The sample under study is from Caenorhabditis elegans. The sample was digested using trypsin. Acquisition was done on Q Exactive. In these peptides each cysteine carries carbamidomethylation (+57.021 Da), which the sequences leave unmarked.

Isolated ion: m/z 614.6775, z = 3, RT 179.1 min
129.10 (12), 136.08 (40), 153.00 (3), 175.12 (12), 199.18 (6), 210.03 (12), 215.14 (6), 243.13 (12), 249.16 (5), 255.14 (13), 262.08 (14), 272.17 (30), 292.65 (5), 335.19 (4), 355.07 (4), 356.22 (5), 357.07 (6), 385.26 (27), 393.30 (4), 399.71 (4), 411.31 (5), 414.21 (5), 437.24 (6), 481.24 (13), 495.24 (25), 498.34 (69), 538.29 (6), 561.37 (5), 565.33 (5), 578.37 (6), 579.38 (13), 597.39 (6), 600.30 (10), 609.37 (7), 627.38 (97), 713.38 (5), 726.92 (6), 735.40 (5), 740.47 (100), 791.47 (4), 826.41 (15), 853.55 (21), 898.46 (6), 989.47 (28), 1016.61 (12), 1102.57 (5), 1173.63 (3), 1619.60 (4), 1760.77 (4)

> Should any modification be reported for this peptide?
Negative.

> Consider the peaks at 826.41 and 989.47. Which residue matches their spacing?
Peak-to-peak difference 163.06; matches tyrosine (Y), residue mass 163.06.

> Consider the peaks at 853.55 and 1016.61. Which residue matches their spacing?
Gap of 163.06 observed, consistent with residue mass 163.06 for tyrosine (Y).

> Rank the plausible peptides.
{"TCKPPIEYLLELLPR": 0.99}

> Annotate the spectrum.
ion	m/z
y1	175.12
y2	272.17
y3	385.26
y4	498.34
y5	627.38
y6	740.47
y7	853.55
y8	1016.61
y12²⁺	726.92
b2	262.08
b5²⁺	292.65
b7	826.41
b8	989.47
b8²⁺	495.24
b9	1102.57
y2-NH3	255.14
y5-H2O	609.37
IE-CO internal	215.14
IE internal	243.13
LLE internal	356.22
PPIE internal	437.24
PPIEY internal	600.30
immonium Y	136.08